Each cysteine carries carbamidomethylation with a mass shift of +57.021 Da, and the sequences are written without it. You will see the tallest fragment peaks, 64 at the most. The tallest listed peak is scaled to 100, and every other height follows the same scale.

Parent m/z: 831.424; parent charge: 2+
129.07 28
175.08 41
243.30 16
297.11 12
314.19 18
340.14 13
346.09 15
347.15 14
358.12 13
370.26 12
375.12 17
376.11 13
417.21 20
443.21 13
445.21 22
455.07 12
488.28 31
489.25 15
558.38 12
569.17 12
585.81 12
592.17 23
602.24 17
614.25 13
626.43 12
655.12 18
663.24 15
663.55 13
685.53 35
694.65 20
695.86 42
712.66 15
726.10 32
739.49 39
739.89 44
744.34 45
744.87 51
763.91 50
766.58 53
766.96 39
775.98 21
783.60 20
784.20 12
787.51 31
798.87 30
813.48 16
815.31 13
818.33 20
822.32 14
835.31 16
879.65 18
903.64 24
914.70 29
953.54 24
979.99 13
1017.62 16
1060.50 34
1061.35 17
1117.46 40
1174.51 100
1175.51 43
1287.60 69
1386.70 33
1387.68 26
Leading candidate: KFVIGGPQGDCGLTGR
Assignment confidence: 99%
Formula: C71H116N22O22S | Monoisotopic mass: 1660.8355 Da | Matched intensity: 37% | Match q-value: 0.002 | Protein match: S-adenosylmethionine synthase (metK, Q10VU5) | Position in protein: 251-266 | Protein's organism: Trichodesmium erythraeum
Peak labels: 175.08 (y1), 358.12 (b3-17), 375.12 (b3), 488.28 (b4), 602.24 (b6), 663.24 (y6), 744.34 (b15^2+), 818.33 (y8-17), 822.32 (prec-18^2+), 835.31 (y8), 1060.50 (y10), 1061.35 (y10 M+1), 1117.46 (y11), 1174.51 (y12), 1175.51 (y12 M+1), 1287.60 (y13), 1386.70 (y14), 1387.68 (y14 M+1)

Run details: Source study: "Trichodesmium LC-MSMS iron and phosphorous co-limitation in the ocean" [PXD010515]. Sample organism: Trichodesmium erythraeum IMS101. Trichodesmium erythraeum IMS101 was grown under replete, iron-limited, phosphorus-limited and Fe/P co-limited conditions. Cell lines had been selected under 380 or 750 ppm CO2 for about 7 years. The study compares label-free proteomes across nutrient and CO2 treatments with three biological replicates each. Sample conditions: strain: IMS101. Proteins were cut into peptides with trypsin. The instrument was Orbitrap Fusion. Fragment m/z values are accurate only to about 0.5.